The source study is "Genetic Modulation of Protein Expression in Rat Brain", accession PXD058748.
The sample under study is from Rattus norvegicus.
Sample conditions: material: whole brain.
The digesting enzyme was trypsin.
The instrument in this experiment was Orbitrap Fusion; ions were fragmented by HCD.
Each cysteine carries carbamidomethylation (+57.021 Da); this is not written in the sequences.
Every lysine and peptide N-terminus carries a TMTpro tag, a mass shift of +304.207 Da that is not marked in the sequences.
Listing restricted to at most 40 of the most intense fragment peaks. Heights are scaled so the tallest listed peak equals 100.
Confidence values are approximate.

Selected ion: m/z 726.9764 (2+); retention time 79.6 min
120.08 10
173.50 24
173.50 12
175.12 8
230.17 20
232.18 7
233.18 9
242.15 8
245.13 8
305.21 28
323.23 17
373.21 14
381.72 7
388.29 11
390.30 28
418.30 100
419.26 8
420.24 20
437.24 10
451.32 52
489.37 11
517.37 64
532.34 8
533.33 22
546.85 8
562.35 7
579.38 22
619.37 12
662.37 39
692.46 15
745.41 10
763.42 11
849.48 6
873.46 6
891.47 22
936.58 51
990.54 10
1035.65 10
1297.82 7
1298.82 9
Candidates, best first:
#1 LVPFIQK (50%)
#2 LVPFLQK (50%)
Interpreted peaks (best match):
451.32	y1
579.38	y2
692.46	y3
936.58	y5
1035.65	y6
418.30	b1
517.37	b2
562.35	y2-NH3
390.30	a1
489.37	a2
242.15	internal IQ
245.13	internal PF
120.08	F immonium
305.21	tag ion